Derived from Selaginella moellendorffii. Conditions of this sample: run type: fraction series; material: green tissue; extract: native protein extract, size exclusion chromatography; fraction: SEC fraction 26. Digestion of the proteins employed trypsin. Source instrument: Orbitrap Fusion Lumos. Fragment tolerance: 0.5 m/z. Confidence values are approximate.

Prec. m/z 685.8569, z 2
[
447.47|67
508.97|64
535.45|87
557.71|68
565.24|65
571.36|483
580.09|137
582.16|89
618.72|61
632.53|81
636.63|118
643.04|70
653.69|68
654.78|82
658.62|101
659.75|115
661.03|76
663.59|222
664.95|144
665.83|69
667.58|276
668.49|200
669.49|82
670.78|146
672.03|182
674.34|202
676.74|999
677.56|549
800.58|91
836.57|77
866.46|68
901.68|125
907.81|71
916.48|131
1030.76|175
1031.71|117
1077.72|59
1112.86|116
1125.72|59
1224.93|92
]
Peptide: VIQETHQAW(diox)VK (0.90)
Formula: C61H95N17O19; Precursor error: +0.2 ppm; Bonds covered: 10 of 10; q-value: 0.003; Measured neutral mass: 1369.699 Da; Order taken from the database: none
Marked peaks:
y_4	535.45
y_5	663.59
y_6	800.58
y_7	901.68
y_8	1030.76
y_9^2	580.09
y_10^2	636.63
b_5	571.36
b_7	836.57
b_8	907.81
b_9	1125.72
b_10	1224.93
y_3-17	447.47
prec-18^2	676.74
y_8 13C	1031.71